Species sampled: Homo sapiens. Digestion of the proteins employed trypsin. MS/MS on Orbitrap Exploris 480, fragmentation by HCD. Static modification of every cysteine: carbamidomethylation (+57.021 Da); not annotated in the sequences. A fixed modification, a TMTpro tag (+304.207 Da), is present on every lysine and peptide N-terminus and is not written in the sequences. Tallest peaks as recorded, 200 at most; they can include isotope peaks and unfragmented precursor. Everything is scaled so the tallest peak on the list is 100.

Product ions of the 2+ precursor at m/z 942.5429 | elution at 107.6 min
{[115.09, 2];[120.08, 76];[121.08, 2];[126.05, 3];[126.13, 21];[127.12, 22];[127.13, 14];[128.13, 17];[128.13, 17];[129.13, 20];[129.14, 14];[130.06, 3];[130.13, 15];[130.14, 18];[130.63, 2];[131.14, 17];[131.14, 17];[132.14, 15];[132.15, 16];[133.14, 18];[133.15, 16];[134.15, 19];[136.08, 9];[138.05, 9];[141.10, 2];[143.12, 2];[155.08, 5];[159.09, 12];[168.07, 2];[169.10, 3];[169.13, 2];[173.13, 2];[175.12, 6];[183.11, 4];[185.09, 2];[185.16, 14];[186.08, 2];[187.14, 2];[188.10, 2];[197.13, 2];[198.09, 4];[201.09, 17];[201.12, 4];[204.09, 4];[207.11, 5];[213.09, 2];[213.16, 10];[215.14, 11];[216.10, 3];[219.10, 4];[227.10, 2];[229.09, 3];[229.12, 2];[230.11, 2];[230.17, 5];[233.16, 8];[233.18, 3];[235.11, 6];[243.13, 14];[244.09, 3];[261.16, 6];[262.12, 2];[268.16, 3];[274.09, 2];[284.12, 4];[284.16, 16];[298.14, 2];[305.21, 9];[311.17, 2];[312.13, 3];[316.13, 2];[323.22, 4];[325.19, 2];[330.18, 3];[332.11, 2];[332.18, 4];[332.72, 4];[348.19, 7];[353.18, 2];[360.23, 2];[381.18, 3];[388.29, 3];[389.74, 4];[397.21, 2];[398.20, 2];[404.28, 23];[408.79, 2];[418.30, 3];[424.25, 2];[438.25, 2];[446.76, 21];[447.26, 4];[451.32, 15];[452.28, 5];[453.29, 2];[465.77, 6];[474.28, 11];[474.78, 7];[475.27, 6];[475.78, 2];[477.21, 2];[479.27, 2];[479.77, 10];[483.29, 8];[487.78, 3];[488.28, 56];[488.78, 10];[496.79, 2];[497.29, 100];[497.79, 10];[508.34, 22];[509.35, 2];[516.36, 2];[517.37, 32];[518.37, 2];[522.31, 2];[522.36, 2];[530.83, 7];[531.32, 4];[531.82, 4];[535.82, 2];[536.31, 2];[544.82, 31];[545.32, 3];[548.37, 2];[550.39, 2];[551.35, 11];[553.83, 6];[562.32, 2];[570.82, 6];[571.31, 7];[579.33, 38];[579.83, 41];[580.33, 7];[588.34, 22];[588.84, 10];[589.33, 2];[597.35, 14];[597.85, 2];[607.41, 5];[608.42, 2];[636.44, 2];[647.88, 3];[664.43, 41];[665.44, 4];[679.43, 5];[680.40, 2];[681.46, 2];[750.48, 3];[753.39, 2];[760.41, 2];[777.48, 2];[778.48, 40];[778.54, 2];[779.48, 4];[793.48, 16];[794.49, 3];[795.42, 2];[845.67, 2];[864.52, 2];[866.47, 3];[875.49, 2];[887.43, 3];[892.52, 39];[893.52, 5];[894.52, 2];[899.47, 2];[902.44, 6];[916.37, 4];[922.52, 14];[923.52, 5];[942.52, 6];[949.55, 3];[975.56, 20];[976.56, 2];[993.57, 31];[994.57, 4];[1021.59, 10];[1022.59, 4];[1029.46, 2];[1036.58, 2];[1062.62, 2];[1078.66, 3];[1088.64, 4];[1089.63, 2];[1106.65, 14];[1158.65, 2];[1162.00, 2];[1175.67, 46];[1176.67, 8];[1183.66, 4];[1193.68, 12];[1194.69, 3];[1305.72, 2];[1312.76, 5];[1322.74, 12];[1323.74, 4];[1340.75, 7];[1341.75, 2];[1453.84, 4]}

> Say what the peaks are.
120.08: Imm-F, 121.08: Imm-F isotope, 126.13: reporter, 127.12: reporter, 127.13: reporter, 128.13: reporter, 128.13: reporter, 129.13: reporter, 129.14: reporter, 130.13: reporter, 130.14: reporter, 131.14: reporter, 131.14: reporter, 132.14: reporter, 132.15: reporter, 133.14: reporter, 133.15: reporter, 134.15: reporter, 201.09: y2-H2O, 219.10: y2, 305.21: tag ion, 330.18: int LSF-H2O, 332.18: y3, 348.19: int LSF, 360.23: int FIV, 404.28: b1, 447.26: int SFIV, 477.21: int FNNT, 517.37: b2, 518.37: b2 isotope, 636.44: a3, 664.43: b3, 665.44: b3 isotope, 750.48: a4, 778.48: b4, 779.48: b4 isotope, 864.52: a5, 875.49: b5-NH3, 892.52: b5, 893.52: b5 isotope, 894.52: b5 2nd isotope, 975.56: b6-H2O, 976.56: b6-H2O isotope, 993.57: b6, 994.57: b6 isotope, 1078.66: a7, 1088.64: b7-H2O, 1106.65: b7, 1175.67: b8-H2O, 1176.67: b8-H2O isotope, 1193.68: b8, 1194.69: b8 isotope, 1312.76: a9, 1322.74: b9-H2O, 1323.74: b9-H2O isotope, 1340.75: b9, 1341.75: b9 isotope, 1453.84: b10

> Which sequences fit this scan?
{"VLFNNTLSFIVIEA": 0.99}

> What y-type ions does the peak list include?
y2 and y3.